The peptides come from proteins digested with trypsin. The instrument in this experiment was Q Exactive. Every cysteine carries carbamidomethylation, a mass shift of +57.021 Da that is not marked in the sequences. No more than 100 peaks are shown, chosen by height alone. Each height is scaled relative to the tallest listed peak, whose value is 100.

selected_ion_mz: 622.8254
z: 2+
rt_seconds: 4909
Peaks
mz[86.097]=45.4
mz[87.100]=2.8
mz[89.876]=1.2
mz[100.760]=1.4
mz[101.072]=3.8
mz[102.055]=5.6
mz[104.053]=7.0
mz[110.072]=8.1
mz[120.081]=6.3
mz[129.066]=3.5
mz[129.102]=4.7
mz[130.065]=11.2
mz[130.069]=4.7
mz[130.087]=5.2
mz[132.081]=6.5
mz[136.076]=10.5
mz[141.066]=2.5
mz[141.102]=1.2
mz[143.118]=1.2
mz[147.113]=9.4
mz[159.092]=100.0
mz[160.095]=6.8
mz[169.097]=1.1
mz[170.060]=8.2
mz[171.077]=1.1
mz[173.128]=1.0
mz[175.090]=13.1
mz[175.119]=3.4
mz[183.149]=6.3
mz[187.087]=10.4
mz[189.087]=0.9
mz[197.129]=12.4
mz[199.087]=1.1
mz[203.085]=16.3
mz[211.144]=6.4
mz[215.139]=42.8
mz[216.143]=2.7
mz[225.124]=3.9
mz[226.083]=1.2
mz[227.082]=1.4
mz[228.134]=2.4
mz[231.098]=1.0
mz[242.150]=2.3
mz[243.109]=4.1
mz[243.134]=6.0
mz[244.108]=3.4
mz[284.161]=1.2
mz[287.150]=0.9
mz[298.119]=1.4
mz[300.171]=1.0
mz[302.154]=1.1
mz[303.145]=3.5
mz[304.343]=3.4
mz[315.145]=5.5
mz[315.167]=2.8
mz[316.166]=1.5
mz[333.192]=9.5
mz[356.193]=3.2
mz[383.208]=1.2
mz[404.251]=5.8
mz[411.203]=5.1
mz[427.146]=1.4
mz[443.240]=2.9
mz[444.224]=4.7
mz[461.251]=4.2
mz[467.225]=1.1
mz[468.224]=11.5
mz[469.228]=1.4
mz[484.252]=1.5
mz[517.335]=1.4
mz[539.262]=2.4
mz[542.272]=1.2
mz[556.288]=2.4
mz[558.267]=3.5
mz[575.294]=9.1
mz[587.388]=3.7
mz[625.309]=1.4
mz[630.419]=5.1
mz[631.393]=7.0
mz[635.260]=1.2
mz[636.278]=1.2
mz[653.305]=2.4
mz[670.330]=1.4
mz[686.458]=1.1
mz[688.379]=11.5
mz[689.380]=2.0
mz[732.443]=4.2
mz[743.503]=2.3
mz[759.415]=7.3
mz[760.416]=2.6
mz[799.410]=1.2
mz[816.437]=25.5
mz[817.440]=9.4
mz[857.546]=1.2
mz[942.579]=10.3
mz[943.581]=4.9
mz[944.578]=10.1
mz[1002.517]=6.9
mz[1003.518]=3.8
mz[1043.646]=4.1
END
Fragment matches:
m/z 147.113: y1
m/z 333.192: y2
m/z 461.251: y3
m/z 575.294: y4
m/z 688.379: y5
m/z 759.415: y6
m/z 816.437: y7
m/z 1002.517: y8
m/z 243.134: b2
m/z 129.102: y1-H2O
m/z 130.087: y1-NH3
m/z 316.166: y2-NH3
m/z 443.240: y3-H2O
m/z 444.224: y3-NH3
m/z 558.267: y4-NH3
m/z 799.410: y7-NH3
m/z 225.124: b2-H2O
m/z 411.203: b3-H2O
m/z 468.224: b4-H2O
m/z 539.262: b5-H2O
m/z 102.055: a1
m/z 215.139: a2
m/z 129.066: int(GA)
m/z 228.134: int(LN)
m/z 242.150: int(GAL)
m/z 243.109: int(NQ)
m/z 244.108: int(WG)
m/z 287.150: int(QW-CO)
m/z 300.171: int(LW)
m/z 315.145: int(QW)
m/z 356.193: int(LNQ)
m/z 542.272: int(LNQW)
m/z 86.097: immonium L/I
m/z 101.072: immonium Q
m/z 159.092: immonium W
m/z 87.100: immonium L/I isotope
m/z 160.095: immonium W isotope
m/z 216.143: a2 isotope
m/z 469.228: b4-H2O isotope
m/z 689.380: y5 isotope
m/z 760.416: y6 isotope
m/z 817.440: y7 isotope
m/z 1003.518: y8 isotope
Possible identities:
1) ELWGALNQWK (confidence 0.99)
Cleavages seen: 8 of 9
Order taken from the database: E1-L2
Probable second peptide in the scan: MAVSNILISGLK (2+, m/z 623.37): b2 203.085, b3 302.154, y4 404.251, y5 517.335, y6 630.419, y7 743.503, y8 857.546, y9 944.578, y10 1043.646